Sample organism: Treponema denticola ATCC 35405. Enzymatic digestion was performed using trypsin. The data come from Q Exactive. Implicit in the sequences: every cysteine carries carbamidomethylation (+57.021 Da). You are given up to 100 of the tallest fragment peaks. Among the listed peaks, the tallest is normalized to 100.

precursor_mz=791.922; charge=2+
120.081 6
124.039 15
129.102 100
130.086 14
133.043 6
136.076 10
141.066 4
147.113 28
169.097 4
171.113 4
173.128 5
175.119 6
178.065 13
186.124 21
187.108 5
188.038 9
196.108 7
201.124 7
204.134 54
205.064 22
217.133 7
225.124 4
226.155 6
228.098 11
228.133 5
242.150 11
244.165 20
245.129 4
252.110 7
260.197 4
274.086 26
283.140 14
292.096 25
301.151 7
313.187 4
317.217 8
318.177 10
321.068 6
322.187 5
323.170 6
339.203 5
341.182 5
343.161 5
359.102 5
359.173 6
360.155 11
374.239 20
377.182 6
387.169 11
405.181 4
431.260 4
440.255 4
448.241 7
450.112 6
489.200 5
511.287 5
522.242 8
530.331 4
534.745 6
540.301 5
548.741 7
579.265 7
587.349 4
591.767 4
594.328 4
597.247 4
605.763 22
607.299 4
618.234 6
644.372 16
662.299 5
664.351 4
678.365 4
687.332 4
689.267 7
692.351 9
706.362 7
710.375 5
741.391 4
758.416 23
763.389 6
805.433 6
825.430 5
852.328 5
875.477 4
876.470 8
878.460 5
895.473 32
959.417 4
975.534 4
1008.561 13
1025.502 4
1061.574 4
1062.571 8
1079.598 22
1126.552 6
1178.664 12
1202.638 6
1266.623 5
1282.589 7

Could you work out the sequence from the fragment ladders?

With m/z 791.922 and charge 2+, the precursor has a neutral mass of 1581.829 Da.

y fragments, read from the C-terminus, starting with one water and one proton (19.018):
y1 147.113: +128.095 = K
y2 204.134: +57.021 = G
y3 317.217: +113.083 = L/I
y4 374.239: +57.022 = G
y? 530.331: +156.092 = possibly R, or G + V (order not shown)
y? 587.349: +57.018 = G
y? 644.372: +57.023 = G
y? 758.416: +114.044 = N
y? 895.473: +137.057 = H
y? 1008.561: +113.088 = L/I
y? 1079.598: +71.037 = A
y? 1178.664: +99.066 = V
The last y ion falls 404.17 short of MH+, which corresponds to a stretch of undetermined residues

b ions: N-terminus first, starting mass one proton (1.007):
b2 205.064: +204.057 = possibly G + M(+15.99) (order not shown)
b3 292.096: +87.032 = S
b4 405.181: +113.085 = L/I
b? 825.430: +420.249 = a stretch of undetermined residues
b? 1266.623: +441.193 = a stretch of undetermined residues
Remaining mass between the last b ion and MH+ - H2O: 298.20 = a stretch of undetermined residues

From these steps alone: [204.057 Da]SLVALHNGG[156.092 Da]GLGK. Read L as L or I.

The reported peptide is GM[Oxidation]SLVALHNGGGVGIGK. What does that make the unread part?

The gap of 204.057 is GM[Oxidation], calculated 204.057.
The gap of 156.092 is GV, calculated 156.090.
The peptide's calculated mass is 1581.830 Da.

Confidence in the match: 0.99
Peak assignments: 147.11 y1, 204.13 y2, 317.22 y3, 374.24 y4, 530.33 y6, 587.35 y7, 644.37 y8, 758.42 y9, 895.47 y10, 448.24 y10^2+, 1008.56 y11, 1079.60 y12, 540.30 y12^2+, 1178.66 y13, 205.06 b2, 292.10 b3, 405.18 b4, 825.43 b8, 1266.62 b14, 129.10 y1-H2O, 130.09 y1-NH3, 186.12 y2-H2O, 187.11 y2-NH3, 741.39 y9-NH3, 1062.57 y12-NH3, 141.07 b2-CH4SO, 228.10 b3-CH4SO, 274.09 b3-H2O, 341.18 b4-CH4SO, 387.17 b4-H2O, 511.29 b6-CH4SO, 875.48 b9-CH4SO, 377.18 a4, 228.13 internal GIG, 322.19 internal ALH
Likely interfering peptide: DGKPFDEEAYINGK [z=2] - 301.15 b3, 318.18 y3, 431.26 y4, 594.33 y5, 1282.59 y11